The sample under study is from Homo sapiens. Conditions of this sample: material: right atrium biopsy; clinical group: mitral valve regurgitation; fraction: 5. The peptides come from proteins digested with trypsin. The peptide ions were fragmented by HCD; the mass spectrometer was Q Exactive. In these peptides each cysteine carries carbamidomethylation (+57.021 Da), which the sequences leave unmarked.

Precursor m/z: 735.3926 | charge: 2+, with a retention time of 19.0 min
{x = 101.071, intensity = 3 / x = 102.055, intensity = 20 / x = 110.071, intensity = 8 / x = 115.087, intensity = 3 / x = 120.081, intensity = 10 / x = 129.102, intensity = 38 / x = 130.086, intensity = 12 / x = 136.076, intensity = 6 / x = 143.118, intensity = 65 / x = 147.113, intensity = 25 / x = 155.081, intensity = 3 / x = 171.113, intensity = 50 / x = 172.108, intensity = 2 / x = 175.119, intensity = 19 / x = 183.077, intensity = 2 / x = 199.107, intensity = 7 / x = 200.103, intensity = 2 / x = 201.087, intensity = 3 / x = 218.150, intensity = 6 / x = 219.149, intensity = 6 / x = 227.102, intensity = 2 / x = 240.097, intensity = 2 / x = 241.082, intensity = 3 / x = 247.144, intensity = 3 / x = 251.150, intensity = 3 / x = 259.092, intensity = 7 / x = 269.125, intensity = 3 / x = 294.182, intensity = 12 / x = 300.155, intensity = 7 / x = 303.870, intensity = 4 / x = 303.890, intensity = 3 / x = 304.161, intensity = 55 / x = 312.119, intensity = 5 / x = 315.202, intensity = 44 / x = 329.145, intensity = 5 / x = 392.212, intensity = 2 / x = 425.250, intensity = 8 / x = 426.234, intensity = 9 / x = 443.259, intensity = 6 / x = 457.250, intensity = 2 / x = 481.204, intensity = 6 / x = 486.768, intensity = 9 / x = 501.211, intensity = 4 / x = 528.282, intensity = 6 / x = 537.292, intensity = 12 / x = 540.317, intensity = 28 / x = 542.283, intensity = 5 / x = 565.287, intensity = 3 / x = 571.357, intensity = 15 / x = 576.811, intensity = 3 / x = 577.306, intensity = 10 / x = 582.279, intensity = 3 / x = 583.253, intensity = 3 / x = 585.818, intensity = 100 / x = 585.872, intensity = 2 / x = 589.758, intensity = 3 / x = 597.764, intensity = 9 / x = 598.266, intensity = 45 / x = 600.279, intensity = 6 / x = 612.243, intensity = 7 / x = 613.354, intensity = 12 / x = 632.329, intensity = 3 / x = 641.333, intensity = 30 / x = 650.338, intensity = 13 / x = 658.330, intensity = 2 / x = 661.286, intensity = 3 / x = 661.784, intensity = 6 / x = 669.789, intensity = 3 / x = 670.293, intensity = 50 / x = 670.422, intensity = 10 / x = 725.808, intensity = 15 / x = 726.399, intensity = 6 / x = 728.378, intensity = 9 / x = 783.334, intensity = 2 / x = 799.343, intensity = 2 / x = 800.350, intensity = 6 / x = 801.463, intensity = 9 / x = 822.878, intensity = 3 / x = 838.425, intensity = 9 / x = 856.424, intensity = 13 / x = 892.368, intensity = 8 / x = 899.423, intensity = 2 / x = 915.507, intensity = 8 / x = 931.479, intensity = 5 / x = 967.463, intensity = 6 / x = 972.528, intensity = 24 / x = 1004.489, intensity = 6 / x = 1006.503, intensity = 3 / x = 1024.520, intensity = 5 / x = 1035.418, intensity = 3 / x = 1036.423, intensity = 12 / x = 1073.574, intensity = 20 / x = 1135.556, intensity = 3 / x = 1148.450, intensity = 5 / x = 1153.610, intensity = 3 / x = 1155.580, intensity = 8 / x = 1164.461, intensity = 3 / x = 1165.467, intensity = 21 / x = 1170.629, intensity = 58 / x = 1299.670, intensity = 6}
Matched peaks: 585.818 is y11++; 143.118 is a2+; 1170.629 is y11+; 171.113 is b2+; 315.202 is y3+; 129.102 is y1-H2O+; 641.333 is y12-H2O++; 147.113 is y1+; 972.528 is y9+; 102.055 is imm E; 1073.574 is y10+; 571.357 is y5+; 650.338 is y12++; 537.292 is y10++; 130.086 is y1-NH3+; 670.422 is y6+; 577.306 is y11-NH3++; 426.234 is y4-NH3+; 486.768 is y9++; 801.463 is y7+; 1155.580 is b11+; 915.507 is y8+; 425.250 is y4-H2O+; 199.107 is int PT; 300.155 is b3+; 528.282 is y10-H2O++; 443.259 is y4+; 1299.670 is y12+; 218.150 is y2+; 600.279 is int PTGNMV; 501.211 is int PTGNM; 576.811 is y11-H2O++; 101.071 is imm Q; 1153.610 is y11-NH3+; 899.423 is b9+; 783.334 is b8-NH3+; 227.102 is int EP
Peptide matches:
- GIEPTGNMVKQPAK (99%)
Molecular formula: C63H108N18O20S; Theoretical neutral mass: 1468.7708 Da; Mass error: -0.1 ppm; Cleavages seen: 12 of 13; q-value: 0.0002; Neutral mass: 1468.771 Da